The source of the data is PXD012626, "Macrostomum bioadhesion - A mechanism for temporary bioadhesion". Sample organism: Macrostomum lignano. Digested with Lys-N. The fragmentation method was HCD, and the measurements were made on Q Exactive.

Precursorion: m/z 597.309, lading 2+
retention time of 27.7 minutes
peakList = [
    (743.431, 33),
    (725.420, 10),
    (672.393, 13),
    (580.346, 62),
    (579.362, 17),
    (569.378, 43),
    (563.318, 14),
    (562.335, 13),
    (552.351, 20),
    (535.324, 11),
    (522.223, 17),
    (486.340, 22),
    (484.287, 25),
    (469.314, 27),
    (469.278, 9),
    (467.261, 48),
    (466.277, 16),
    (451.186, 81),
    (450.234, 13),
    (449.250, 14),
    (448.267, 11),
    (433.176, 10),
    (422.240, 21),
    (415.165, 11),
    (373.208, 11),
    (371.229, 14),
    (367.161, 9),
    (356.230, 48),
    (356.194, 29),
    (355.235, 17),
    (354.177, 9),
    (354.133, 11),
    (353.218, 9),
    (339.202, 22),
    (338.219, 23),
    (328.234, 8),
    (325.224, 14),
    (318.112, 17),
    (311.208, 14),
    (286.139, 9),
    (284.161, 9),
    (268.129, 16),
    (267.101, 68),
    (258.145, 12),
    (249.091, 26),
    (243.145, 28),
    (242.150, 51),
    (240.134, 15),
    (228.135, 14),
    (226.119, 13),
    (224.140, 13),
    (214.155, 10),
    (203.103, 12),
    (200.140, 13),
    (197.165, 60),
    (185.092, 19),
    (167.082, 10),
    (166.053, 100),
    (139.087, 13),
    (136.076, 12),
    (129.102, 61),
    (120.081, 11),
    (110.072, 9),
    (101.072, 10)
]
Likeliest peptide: KEITSLAPSTM(ox) - high
PTMs: oxidation on M11
Elemental formula: C50H88N12O19S
Explained intensity: 33%
Bond coverage: 7 of 10
Precursor neutral mass: 1192.603 Da
What each peak is: y1 = 166.053, y2-CH4SO = 203.103, b2-H2O = 240.134, y2-H2O = 249.091, b2 = 258.145, y2 = 267.101, internal PST-H2O = 268.129, internal PST = 286.139, b3-H2O = 353.218, y3 = 354.133, b3 = 371.229, internal TSLA = 373.208, y4-H2O = 433.176, y4 = 451.186, y5 = 522.223, b6 = 672.393, b7-H2O = 725.420, b7 = 743.431